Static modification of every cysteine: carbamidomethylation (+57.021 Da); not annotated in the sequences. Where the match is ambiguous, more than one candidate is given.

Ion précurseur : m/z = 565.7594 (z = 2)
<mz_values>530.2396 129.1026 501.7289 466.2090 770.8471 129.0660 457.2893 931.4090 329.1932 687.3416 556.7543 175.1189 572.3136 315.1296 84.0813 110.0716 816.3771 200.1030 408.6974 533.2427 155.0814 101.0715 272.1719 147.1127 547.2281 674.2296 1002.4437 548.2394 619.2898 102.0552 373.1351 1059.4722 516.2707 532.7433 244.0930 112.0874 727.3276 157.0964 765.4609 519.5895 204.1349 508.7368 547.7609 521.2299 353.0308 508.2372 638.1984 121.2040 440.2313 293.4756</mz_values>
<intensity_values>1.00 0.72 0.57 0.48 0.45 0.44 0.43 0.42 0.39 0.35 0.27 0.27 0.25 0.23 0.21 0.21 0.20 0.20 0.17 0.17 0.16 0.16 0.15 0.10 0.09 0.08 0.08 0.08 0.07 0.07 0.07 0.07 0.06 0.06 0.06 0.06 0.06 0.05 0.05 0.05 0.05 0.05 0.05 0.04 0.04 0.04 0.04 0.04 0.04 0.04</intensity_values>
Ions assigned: 175.12 = y1, 272.17 = y2, 329.19 = y3, 457.29 = y4, 572.31 = y5, 687.34 = y6, 816.38 = y7, 408.70 = y7++, 931.41 = y8, 466.21 = y8++, 1002.44 = y9, 501.73 = y9++, 1059.47 = y10, 530.24 = y10++, 129.07 = b2, 200.10 = b3, 315.13 = b4, 674.23 = b7, 521.23 = y10-H2O++, 101.07 = a2, 556.75 = parent-H2O++, 155.08 = int GP, 244.09 = int GAD, 373.14 = int GADE, 84.08 = imm. K-NH3, 102.06 = imm. E, 112.09 = imm. R-NH3
Candidate: AGADEDDKGPR
Estimated probability: 0.99
Other possibilities: none
Chemical formula: C44H71N15O20
Calculated mass: 1129.5000 Da
Mass error: +3.8 ppm
Explained intensity: 73%
Bonds covered: 10 of 10
Taxon: Homo sapiens
Observed mass: 1129.504 Da

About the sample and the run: The biological source of the sample is Homo sapiens. The sample: material: glioblastoma cell line cells. Method used for fragmentation: HCD.